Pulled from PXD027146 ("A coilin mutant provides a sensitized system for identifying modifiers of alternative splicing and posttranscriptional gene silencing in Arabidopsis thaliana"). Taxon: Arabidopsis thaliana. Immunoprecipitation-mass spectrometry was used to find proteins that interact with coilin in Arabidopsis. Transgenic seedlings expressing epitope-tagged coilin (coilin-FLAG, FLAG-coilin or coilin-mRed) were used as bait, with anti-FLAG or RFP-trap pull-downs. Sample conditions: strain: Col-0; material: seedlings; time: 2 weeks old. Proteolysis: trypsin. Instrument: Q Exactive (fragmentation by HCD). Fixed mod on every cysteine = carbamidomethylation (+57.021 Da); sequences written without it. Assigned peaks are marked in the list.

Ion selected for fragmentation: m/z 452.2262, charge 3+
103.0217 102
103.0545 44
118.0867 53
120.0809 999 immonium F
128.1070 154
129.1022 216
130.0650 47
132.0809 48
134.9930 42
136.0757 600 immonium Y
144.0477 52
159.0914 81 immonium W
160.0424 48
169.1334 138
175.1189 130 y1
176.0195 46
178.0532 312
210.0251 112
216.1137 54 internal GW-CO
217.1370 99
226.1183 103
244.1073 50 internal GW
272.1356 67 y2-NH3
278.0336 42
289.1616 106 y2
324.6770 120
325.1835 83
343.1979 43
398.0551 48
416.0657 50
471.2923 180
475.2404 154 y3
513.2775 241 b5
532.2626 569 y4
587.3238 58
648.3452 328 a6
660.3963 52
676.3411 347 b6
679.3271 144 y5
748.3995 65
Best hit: LRDAGYFGWNR, confident
Modified residues: none
Calculated monoisotopic mass: 1353.6578 Da
Error: -0.8 ppm
Share of listed intensity explained: 62%
Cleavages seen: 6 of 10
Observed mass: 1353.657 Da
Specificity: one end was not made by the enzyme
Order not fixed by the main ion series: L1-G5